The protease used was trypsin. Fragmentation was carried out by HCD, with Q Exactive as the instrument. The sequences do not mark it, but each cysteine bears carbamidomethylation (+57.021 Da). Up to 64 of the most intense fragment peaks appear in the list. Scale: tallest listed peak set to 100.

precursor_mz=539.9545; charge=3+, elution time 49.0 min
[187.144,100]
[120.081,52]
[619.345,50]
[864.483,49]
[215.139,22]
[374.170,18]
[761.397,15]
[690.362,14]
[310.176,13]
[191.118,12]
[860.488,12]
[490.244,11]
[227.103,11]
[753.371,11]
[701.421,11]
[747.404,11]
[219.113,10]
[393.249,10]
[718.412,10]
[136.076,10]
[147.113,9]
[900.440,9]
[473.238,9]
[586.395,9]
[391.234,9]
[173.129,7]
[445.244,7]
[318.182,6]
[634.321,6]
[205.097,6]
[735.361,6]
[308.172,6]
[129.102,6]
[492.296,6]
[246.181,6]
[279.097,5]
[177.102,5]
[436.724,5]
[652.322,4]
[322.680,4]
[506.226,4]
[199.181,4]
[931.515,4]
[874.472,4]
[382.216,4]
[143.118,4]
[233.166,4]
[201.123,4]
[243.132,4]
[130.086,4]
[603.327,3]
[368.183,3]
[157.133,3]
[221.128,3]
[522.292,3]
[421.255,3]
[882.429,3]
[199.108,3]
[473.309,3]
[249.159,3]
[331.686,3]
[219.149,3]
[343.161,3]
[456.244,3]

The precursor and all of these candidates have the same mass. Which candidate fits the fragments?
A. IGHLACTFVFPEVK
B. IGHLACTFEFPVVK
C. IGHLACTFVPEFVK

Option: C; peptide: IGHLACTFVPEFVK.

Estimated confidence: 99%
Fragment assignments: imm. F (120.081) | y1-H2O (129.102) | y1-NH3 (130.086) | a2 (143.118) | y1 (147.113) | y2 (246.181) | b3 (308.172) | y5 2+ (310.176) | b7-H2O 2+ (368.183) | int(PEF) (374.170) | y3 (393.249) | b4 (421.255) | int(TFVP) (445.244) | int(FVPE) (473.238) | b5 (492.296) | y4 (522.292) | y5 (619.345) | b6 (652.322) | y6 (718.412) | b7-H2O (735.361) | b7 (753.371) | b8-H2O (882.429) | b8 (900.440)